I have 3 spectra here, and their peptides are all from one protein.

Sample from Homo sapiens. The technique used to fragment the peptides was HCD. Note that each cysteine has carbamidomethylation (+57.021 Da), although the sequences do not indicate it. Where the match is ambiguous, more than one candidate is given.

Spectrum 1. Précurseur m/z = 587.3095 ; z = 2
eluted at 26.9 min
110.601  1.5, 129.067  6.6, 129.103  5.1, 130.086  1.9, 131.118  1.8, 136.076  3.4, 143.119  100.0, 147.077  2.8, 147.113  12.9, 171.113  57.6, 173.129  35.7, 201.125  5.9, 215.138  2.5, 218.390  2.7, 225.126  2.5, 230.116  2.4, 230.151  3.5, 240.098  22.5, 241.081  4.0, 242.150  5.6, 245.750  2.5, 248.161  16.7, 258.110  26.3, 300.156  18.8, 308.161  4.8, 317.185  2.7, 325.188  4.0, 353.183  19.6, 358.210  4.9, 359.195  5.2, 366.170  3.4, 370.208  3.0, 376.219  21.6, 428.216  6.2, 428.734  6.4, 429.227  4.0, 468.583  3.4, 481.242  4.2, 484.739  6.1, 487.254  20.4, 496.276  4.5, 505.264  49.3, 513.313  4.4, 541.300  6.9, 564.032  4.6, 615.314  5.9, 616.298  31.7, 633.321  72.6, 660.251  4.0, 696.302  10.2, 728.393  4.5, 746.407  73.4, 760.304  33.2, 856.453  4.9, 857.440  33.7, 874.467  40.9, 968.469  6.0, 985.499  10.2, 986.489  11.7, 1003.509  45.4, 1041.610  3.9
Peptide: GLEQLQEQTK [99%]
Peak identities: {"143.119": "a2+", "746.407": "y6+", "633.321": "y5+", "171.113": "b2+", "505.264": "y4+", "1003.509": "y8+", "874.467": "y7+", "857.440": "y7-NH3+", "616.298": "y5-NH3+", "258.110": "int. EQ", "240.098": "int. EQ-H2O", "376.219": "y3+", "487.254": "y4-H2O+", "300.156": "b3+", "248.161": "y2+", "147.113": "y1+", "986.489": "y8-NH3+", "985.499": "y8-H2O+", "541.300": "b5+", "428.734": "y7-H2O++", "428.216": "b4+", "615.314": "y5-H2O+", "242.150": "int. QL", "359.195": "y3-NH3+", "129.103": "y1-H2O+", "856.453": "y7-H2O+", "358.210": "y3-H2O+", "308.161": "y5-H2O++", "728.393": "y6-H2O+", "429.227": "y7-NH3++", "230.151": "y2-H2O+", "370.208": "int. QLQ", "230.116": "int. QT", "130.086": "y1-NH3+"}

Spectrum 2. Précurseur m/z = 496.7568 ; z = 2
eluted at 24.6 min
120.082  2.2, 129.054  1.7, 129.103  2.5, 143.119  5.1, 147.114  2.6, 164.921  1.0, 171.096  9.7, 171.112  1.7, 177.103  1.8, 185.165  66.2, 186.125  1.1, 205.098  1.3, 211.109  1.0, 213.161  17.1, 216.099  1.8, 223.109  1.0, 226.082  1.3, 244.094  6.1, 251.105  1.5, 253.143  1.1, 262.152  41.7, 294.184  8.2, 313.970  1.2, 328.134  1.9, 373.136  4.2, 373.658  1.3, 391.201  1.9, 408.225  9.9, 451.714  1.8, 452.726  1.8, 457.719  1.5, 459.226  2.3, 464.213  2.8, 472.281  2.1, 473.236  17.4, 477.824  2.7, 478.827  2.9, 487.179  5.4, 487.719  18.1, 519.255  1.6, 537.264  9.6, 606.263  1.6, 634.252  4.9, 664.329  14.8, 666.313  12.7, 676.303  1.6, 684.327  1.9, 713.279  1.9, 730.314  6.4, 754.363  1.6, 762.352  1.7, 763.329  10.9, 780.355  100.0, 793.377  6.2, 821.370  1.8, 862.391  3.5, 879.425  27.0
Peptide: IVNEENFK [99%]
Peak identities: {"780.355": "y6+", "185.165": "a2+", "879.425": "y7+", "213.161": "b2+", "666.313": "y5+", "763.329": "y6-NH3+", "408.225": "y3+", "537.264": "y4+", "294.184": "y2+", "244.094": "int. NE", "487.179": "int. NEEN", "373.136": "int. NEE", "862.391": "y7-NH3+", "147.114": "y1+", "129.103": "y1-H2O+", "120.082": "Imm-F", "391.201": "y3-NH3+", "216.099": "int. NE-CO", "762.352": "y6-H2O+", "519.255": "y4-H2O+", "226.082": "int. NE-H2O"}

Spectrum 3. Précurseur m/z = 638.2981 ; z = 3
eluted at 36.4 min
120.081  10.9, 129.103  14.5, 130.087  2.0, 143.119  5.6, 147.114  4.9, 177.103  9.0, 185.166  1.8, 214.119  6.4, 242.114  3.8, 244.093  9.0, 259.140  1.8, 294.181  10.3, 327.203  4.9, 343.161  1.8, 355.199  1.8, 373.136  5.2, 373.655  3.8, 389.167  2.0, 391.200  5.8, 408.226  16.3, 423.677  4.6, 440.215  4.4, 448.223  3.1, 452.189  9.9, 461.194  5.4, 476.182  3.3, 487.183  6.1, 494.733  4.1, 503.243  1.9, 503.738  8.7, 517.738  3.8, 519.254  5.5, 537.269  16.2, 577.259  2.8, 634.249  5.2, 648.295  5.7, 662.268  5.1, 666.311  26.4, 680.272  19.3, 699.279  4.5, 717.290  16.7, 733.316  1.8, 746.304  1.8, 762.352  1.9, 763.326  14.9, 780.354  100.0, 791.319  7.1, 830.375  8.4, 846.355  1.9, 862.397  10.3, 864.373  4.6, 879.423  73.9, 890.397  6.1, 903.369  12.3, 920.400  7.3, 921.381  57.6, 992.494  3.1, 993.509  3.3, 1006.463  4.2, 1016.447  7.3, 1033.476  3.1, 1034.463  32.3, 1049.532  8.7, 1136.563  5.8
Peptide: FKN(+0.98)ECPSGIVNEENFK [99%]
Peak identities: {"780.354": "y6+", "879.423": "y7+", "921.381": "b8+", "1034.463": "b9+", "666.311": "y5+", "680.272": "b5+", "408.226": "y3+", "537.269": "y4+", "763.326": "y6-NH3+", "129.103": "y1-H2O+", "903.369": "b8-H2O+", "120.081": "Imm-F", "294.181": "y2+", "862.397": "y7-NH3+", "452.189": "b8-H2O++", "244.093": "int. NE", "1049.532": "y9+", "1016.447": "b9-H2O+", "214.119": "int. VN", "487.183": "int. NEEN", "391.200": "b3+", "1136.563": "y10+", "648.295": "y5-H2O+", "519.254": "y4-H2O+", "461.194": "b8++", "373.136": "int. NEE", "662.268": "b5-H2O+", "327.203": "int. IVN", "147.114": "y1+", "423.677": "b7-H2O++", "440.215": "y7++", "1006.463": "a9+", "242.114": "int. PSG", "517.738": "b9++", "130.087": "y1-NH3+", "389.167": "b6++", "762.352": "y6-H2O+", "846.355": "b7-H2O+", "343.161": "int. VNE", "355.199": "int. PSGI"}

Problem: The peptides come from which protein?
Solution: A-type potassium channel modulatory protein KCNIP2 (KCNIP2, Q9NS61).

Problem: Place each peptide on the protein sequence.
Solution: GLEQLQEQTK (92-101), FKNECPSGIVNEENFK (114-129), IVNEENFK (122-129).

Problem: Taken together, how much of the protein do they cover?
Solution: 26 of its 270 residues (10%).